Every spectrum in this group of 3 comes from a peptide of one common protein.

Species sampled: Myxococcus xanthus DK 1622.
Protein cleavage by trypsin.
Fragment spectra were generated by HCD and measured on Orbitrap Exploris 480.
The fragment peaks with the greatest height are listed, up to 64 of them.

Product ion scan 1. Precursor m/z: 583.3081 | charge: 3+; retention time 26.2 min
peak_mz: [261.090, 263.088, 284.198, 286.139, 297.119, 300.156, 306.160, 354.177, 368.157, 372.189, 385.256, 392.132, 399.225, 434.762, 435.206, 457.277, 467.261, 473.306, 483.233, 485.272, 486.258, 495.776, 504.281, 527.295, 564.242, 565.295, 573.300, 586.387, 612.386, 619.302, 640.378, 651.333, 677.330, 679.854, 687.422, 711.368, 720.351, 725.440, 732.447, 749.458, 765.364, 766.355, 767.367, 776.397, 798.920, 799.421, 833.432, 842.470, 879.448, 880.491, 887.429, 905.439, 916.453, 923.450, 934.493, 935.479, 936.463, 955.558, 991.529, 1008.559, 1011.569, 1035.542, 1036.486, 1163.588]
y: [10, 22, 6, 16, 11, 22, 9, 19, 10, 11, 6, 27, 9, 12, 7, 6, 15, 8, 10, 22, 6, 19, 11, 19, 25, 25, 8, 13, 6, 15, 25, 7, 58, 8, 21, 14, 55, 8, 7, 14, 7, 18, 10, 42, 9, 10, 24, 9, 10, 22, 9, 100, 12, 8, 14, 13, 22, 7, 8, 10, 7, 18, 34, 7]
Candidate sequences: {"SVGELVQTTITDTAGQK": "99%"}
What each peak is: b5 (486.258); y5 (504.281); y11-18^2 (573.300); y6 (619.302); y13-17^2 (679.854); y7 (720.351); y8 (833.432); y9 (934.493); y10 (1035.542); y11 (1163.588)
Probably mixed in: MMEVLEEMR/2 at m/z 584.26, with b2 (263.088); y2 (306.160); b3 (392.132); y3 (435.206); y4 (564.242); y5 (677.330); y6 (776.397); y7 (905.439); y8 (1036.486)

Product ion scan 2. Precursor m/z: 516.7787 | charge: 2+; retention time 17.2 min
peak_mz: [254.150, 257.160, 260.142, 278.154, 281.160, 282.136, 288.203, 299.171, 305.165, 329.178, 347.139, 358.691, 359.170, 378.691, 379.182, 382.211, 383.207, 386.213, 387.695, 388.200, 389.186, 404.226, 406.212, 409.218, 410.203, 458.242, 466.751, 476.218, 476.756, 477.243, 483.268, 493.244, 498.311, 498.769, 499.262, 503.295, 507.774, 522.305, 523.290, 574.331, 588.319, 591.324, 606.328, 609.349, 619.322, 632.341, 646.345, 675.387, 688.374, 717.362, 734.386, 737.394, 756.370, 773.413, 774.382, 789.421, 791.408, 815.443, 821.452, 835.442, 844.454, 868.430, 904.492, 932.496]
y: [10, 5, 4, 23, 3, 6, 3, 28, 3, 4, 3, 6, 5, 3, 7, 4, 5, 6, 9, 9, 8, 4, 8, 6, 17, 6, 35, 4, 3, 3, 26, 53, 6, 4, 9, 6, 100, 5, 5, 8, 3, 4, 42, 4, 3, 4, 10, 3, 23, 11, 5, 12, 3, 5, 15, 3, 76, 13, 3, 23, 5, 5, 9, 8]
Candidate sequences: {"QLGQLSQMK": "99%"}
What each peak is: y2-18 (260.142); y2 (278.154); b3-18 (281.160); b3 (299.171); int. SQM (347.139); y6-18^2 (358.691); y7-17^2 (387.695); y3-18 (388.200); y3-17 (389.186); y3 (406.212); b4-18 (409.218); b4-17 (410.203); y4-17 (476.218); y4 (493.244); precursor-18^2 (507.774); b5-18 (522.305); b5-17 (523.290); y5-18 (588.319); y5 (606.328); y6-17 (717.362); y6 (734.386); b7-18 (737.394); y7-17 (774.382); y7 (791.408); b8-18 (868.430); y8 (904.492)

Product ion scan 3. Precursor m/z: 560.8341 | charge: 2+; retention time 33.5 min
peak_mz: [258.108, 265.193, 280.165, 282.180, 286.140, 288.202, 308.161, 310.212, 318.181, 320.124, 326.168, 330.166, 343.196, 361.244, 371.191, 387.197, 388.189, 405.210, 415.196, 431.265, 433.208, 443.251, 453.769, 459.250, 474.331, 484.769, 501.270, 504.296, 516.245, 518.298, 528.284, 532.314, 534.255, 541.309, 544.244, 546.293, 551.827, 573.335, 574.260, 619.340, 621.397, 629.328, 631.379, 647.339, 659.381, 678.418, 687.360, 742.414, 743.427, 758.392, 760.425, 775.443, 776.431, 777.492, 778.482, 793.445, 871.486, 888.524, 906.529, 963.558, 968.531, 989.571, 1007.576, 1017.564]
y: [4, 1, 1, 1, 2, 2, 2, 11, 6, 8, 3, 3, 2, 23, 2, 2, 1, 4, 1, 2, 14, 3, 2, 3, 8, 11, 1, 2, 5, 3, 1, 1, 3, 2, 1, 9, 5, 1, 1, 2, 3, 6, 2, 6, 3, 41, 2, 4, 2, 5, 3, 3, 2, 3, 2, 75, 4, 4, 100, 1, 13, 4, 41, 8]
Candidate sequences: {"LTLDGFILTK": "99%"}
What each peak is: int. LDG (286.140); b3-18 (310.212); int. GFI (318.181); int. DGF (320.124); int. TLD (330.166); y3 (361.244); int. GFIL (431.265); int. LDGF (433.208); b4 (443.251); y8^2 (453.769); y4 (474.331); y9^2 (504.296); precursor-18^2 (551.827); y5 (621.397); b6-18 (629.328); b6 (647.339); y6 (678.418); b7-18 (742.414); b7 (760.425); y7-18 (775.443); y7 (793.445); y8-18 (888.524); y8 (906.529); y9-18 (989.571); y9 (1007.576)

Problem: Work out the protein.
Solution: Signal recognition particle protein (ffh, Q1D2W0).

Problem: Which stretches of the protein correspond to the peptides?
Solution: SVGELVQTTITDTAGQK (59-75), LTLDGFILTK (249-258), QLGQLSQMK (451-459).

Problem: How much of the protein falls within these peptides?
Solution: Residue count: 36 covered of 548 total (7%).